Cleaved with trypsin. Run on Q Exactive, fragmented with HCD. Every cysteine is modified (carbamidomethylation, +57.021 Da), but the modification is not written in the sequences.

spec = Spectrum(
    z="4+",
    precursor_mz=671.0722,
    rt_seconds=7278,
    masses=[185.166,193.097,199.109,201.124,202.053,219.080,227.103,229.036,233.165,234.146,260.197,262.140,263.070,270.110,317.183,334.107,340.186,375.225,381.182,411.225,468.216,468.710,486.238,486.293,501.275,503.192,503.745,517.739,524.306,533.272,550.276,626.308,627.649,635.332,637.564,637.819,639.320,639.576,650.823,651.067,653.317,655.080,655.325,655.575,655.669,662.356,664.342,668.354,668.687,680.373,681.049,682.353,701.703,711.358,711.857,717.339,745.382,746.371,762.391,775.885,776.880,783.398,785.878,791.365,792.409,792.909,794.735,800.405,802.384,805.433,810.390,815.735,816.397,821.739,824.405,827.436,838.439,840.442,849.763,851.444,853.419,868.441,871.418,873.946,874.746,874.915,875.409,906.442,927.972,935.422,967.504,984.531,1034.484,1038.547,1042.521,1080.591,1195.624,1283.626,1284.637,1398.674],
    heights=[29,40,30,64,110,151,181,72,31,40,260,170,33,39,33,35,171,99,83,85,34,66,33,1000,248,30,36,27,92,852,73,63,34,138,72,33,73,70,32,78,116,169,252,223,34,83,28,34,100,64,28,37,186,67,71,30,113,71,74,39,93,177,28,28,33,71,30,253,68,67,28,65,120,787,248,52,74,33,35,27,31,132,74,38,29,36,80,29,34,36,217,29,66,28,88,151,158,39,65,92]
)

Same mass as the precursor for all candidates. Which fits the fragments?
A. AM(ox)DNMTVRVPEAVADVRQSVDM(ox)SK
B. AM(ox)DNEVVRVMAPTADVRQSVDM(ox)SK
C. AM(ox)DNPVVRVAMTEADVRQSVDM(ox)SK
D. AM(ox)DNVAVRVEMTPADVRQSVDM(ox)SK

A fits best.

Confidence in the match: near certain
Annotation:
234.146: y2
381.182: y3
533.272: y9²⁺
626.308: y11²⁺
711.358: y13²⁺
775.885: y14²⁺
824.405: y15²⁺
873.946: y16²⁺
701.703: y19³⁺
745.382: y20³⁺
783.398: y21³⁺
821.739: y22³⁺
653.317: y23⁴⁺
219.080: b2
334.107: b3
935.422: b8
468.216: b8²⁺
1034.484: b9
517.739: b9²⁺
317.183: y3-CH4SO
746.371: y7-CH4SO
501.275: y9-CH4SO²⁺
792.409: y15-CH4SO²⁺
270.110: b3-CH4SO
871.418: b8-CH4SO
655.080: p-CH4SO⁴⁺
655.325: p-CH4SO⁴⁺ isotope
655.575: p-CH4SO⁴⁺ 2nd isotope
711.857: y13²⁺ isotope